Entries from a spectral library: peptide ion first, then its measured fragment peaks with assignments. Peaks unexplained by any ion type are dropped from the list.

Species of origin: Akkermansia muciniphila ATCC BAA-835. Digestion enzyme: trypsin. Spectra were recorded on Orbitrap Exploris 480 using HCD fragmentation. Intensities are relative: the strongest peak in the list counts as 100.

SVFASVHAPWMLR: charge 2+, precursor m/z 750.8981
110.071 100 Imm-H
120.081 49 Imm-F
169.097 39 b2-H2O
175.119 60 y1
657.845 32 y11++
702.376 63 y5
773.412 54 y6
910.472 80 y7
1096.566 35 y9
How sure: 0.90

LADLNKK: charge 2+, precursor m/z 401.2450
129.102 38 y1-H2O
130.087 5 y1-NH3
147.113 9 y1
157.133 41 a2
185.129 20 b2
275.208 7 y2
300.155 8 b3
343.160 7 int DLN
344.702 16 y6++
371.239 7 y3-H2O
389.251 11 y3
414.198 5 int ADLN
502.334 19 y4
600.335 6 y5-NH3
617.362 68 y5
670.389 5 y6-H2O
671.375 5 y6-NH3
688.399 100 y6
How sure: 0.99